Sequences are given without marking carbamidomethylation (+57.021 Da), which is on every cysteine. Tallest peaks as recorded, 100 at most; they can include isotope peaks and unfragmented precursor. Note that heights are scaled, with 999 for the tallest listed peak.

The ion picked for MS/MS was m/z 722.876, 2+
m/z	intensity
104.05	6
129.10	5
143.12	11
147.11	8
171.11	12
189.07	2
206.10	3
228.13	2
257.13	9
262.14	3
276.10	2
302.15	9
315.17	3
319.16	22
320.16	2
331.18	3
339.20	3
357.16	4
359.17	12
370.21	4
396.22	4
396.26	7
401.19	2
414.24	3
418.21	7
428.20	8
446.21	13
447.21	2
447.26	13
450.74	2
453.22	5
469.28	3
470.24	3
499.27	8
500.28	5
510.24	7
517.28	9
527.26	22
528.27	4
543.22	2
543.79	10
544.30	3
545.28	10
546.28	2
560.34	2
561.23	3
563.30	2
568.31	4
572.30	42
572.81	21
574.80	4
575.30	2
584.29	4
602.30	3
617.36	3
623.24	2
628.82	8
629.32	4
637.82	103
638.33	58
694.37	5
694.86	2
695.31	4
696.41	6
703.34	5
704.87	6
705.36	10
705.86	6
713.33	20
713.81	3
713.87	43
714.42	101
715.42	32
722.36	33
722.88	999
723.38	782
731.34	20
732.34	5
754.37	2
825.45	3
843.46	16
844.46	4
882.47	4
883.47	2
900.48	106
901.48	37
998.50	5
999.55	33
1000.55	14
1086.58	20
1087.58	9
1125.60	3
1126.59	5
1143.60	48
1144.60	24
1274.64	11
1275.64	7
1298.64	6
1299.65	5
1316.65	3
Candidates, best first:
1. GLMGSVGEPGLKGDK	99%
Modified residues: none
Calculated monoisotopic mass: 1443.7392 Da
Neutral mass: 1443.737 Da
Order not shown by the fragments: none
Fragment annotation: 104.05 = imm(M) | 129.10 = y1-H2O | 143.12 = a2 | 147.11 = y1 | 171.11 = b2 | 189.07 = int. MG | 262.14 = y2 | 276.10 = int. MGS | 302.15 = b3 | 319.16 = y3 | 320.16 = y3 13C | 331.18 = a4 | 359.17 = b4 | 396.26 = int. PGLK | 414.24 = int. LKGD | 418.21 = a5 | 428.20 = b5-H2O | 446.21 = b5 | 447.21 = b5 13C | 447.26 = y4 | 450.74 = y9++ | 517.28 = a6 | 527.26 = b6-H2O | 528.27 = b6-H2O 13C | 543.79 = y11++ | 544.30 = y11++ 13C | 545.28 = b6 | 546.28 = b6 13C | 560.34 = y5 | 563.30 = y12-H2O++ | 568.31 = int. PGLKGD | 572.30 = y12++ | 572.81 = y12++ 13C | 584.29 = b7-H2O | 602.30 = b7 | 617.36 = y6 | 628.82 = y13-H2O++ | 629.32 = y13-H2O++ 13C | 637.82 = y13++ | 638.33 = y13++ 13C | 694.37 = y14++ | 694.86 = y14++ 13C | 696.41 = y7-H2O | 703.34 = a8 | 713.33 = b8-H2O | 713.87 = prec-H2O++ | 714.42 = y7 | 715.42 = y7 13C | 722.88 = prec++ | 723.38 = prec++ 13C | 731.34 = b8 | 732.34 = b8 13C | 825.45 = y8-H2O | 843.46 = y8 | 844.46 = y8 13C | 882.47 = y9-H2O | 883.47 = y9-H2O 13C | 900.48 = y9 | 901.48 = y9 13C | 998.50 = b11 | 999.55 = y10 | 1000.55 = y10 13C | 1086.58 = y11 | 1087.58 = y11 13C | 1126.59 = b12 | 1143.60 = y12 | 1144.60 = y12 13C | 1274.64 = y13 | 1275.64 = y13 13C | 1298.64 = b14 | 1299.65 = b14 13C

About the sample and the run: Recorded for this sample: run type: standard. Tandem mass spectra were obtained by HCD. Material: synthetic peptides.